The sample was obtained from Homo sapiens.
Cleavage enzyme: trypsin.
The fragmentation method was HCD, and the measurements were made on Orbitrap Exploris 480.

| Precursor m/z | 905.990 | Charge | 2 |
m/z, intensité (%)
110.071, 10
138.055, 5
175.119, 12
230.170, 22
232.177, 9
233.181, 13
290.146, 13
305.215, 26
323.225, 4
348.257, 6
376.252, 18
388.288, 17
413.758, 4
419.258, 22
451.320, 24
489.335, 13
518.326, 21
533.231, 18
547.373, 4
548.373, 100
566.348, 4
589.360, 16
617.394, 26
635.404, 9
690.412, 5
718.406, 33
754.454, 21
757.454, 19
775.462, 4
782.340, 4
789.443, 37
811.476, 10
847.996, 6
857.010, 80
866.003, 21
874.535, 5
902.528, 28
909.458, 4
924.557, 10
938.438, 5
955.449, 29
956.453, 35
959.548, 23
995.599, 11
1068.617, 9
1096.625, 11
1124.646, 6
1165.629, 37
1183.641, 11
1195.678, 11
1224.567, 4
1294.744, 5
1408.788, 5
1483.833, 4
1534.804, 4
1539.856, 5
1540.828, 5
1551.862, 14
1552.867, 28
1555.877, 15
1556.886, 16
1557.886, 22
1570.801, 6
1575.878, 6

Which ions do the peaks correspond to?
451.320 (y1), 548.373 (y2), 909.458 (y5), 419.258 (b1), 518.326 (b2), 589.360 (b3), 718.406 (b4), 789.443 (b5), 902.528 (b6), 959.548 (b7), 617.394 (y3-H3PO4), 754.454 (y4-H3PO4), 811.476 (y5-H3PO4), 924.557 (y6-H3PO4), 995.599 (y7-H3PO4), 1124.646 (y8-H3PO4), 1195.678 (y9-H3PO4), 1294.744 (y10-H3PO4), 1165.629 (b9-H3PO4), 690.412 (a4), 874.535 (a6), 110.071 (imm(H)), 305.215 (tag ion)

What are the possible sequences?
[+304.2071]-NVAEALGHS[+79.9663]PK[+304.2071]
How sure: firm

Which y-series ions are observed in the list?
y1, y2 and y5.